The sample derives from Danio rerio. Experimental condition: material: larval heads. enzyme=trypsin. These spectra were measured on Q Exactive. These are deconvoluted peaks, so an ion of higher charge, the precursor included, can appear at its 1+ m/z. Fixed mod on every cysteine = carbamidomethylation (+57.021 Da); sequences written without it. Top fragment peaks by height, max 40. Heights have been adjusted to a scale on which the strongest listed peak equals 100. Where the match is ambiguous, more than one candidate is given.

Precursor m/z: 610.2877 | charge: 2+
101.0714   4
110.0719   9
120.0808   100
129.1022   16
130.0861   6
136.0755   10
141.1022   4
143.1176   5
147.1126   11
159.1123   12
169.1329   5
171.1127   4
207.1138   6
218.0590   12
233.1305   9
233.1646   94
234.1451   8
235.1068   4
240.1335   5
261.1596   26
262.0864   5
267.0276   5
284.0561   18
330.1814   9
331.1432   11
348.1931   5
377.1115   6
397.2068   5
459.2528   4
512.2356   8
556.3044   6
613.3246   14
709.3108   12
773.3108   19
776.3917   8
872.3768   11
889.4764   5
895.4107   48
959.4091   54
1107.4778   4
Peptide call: LFSVNM[Oxidation]DYSK - very high, 99%
PTMs: oxidation on M6
Chemical formula: C54H82N12O18S
Calculated monoisotopic mass: 1218.5591 Da
Share of listed intensity explained: 76%
Cleavages seen: 7 of 9
Protein: Cytochrome c oxidase subunit NDUFA4 (ndufa4, Q6PBH5)
Residues: 65-74
Residues whose order the peaks leave open: L1-F2, N5-M6
Matched peaks: 147.11 is y1; 234.15 is y2; 397.21 is y3; 512.24 is y4; 773.31 is y6; 872.38 is y7; 959.41 is y8; 261.16 is b2; 348.19 is b3; 129.10 is y1-H2O; 130.09 is y1-NH3; 709.31 is y6-CH4SO; 895.41 is y8-CH4SO; 330.18 is b3-H2O; 233.16 is a2; 207.11 is internal FS-CO; 235.11 is internal FS; 262.09 is internal NM[Oxidation]; 377.11 is internal NM[Oxidation]D; 120.08 is Imm-F; 136.08 is Imm-Y